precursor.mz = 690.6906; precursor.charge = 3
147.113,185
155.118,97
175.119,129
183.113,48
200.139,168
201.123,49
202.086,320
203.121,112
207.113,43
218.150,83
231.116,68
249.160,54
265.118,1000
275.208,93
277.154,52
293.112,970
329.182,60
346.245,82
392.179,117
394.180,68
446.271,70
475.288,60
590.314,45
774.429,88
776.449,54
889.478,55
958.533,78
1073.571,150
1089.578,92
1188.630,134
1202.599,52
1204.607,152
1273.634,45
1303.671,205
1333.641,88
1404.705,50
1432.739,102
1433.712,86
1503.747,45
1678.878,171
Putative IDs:
- YEVMYIIRPSIDDEAKK 99%
Elemental formula: C93H148N22O29S | Calculated monoisotopic mass: 2069.0503 Da | Intensity explained: 63% | Bonds covered: 8 of 16 | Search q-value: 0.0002 | Neutral mass: 2069.050 Da | Residues whose order the peaks leave open: Y1-E2, Y5-D12
Annotation:
mz,ion
147.113,y1
183.113,int. SI-18
200.139,int. AK
201.123,int. SI
203.121,int. VM-28
231.116,int. VM
249.160,int. YI-28
265.118,a2
275.208,y2
277.154,int. YI
293.112,b2
329.182,int. EAK
346.245,y3
392.179,b3
394.180,int. VMY
475.288,y4
590.314,y5
774.429,y13(2+)
889.478,y15(2+)
1678.878,y14

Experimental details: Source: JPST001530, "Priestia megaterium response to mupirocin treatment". Taxon: Priestia megaterium NBRC 15308 = ATCC 14581. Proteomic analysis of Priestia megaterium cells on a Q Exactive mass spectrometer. The peptides come from proteins digested with trypsin. Mass spectrometer used: Q Exactive.